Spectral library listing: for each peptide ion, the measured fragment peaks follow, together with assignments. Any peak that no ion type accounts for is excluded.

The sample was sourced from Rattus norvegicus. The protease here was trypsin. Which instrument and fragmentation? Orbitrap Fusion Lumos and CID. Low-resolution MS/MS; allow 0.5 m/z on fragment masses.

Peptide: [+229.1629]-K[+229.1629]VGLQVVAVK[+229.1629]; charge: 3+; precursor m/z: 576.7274
372.29;8% b3++,
376.29;26% y1,
377.31;6% y1 iso1,
428.88;19% b4++,
475.32;27% y2,
476.39;6% y2 iso1,
492.98;91% b5++,
542.64;100% b6++,
546.37;47% y3,
547.38;16% y3 iso1,
592.18;58% b7++,
627.77;67% b8++,
645.43;39% y4,
646.52;17% y4 iso1,
677.14;16% b9++,
744.50;16% y5,
745.53;7% y5 iso1,
872.60;5% y6
ID confidence: firm